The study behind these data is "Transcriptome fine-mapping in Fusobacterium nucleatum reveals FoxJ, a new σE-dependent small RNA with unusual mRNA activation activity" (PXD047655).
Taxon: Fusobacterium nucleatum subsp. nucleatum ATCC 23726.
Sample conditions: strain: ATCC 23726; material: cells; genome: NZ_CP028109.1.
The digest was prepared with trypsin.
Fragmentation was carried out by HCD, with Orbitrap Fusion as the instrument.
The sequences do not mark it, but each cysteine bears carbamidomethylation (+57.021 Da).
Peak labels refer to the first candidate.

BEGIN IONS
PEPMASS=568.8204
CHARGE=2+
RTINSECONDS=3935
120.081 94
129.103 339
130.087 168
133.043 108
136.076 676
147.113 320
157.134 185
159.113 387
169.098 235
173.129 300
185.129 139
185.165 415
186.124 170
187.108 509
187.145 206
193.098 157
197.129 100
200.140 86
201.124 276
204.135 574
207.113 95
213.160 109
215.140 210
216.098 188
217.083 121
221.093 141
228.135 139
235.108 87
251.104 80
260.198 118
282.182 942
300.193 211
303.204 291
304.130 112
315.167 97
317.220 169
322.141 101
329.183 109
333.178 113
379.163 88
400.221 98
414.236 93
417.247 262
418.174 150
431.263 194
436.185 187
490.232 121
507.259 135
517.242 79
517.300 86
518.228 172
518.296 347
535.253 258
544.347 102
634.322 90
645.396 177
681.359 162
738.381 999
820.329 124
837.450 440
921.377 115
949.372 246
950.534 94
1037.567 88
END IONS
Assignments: 147.113 is y1, 204.135 is y2, 303.204 is y3, 417.247 is y4, 518.296 is y5, 681.359 is y6, 738.381 is y7, 837.450 is y8, 950.534 is y9, 1037.567 is y10, 187.108 is b2, 300.193 is b3, 129.103 is y1-H2O, 130.087 is y1-NH3, 186.124 is y2-H2O, 400.221 is y4-NH3, 169.098 is b2-H2O, 282.182 is b3-H2O, 159.113 is a2, 173.129 is int(SL-CO), 185.165 is int(LV-CO), 193.098 is int(GY-CO), 201.124 is int(SL), 213.160 is int(LV), 216.098 is int(TN), 221.093 is int(GY), 304.130 is int(GYT-H2O), 315.167 is int(TNV), 322.141 is int(GYT), 379.163 is int(YTN), 436.185 is int(GYTN), 136.076 is imm(Y)
Proposed sequence: VSLVGYTNVGK (99%)
PTMs: none; Monoisotopic mass: 1135.6237 Da; Mass error: +2.2 ppm; Share of listed intensity explained: 69%; Cleavages seen: 10 of 10; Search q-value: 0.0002; Protein match: GTPase HflX (hflX, D5RDR1); Protein positions: 363-373; Organism: Fusobacterium nucleatum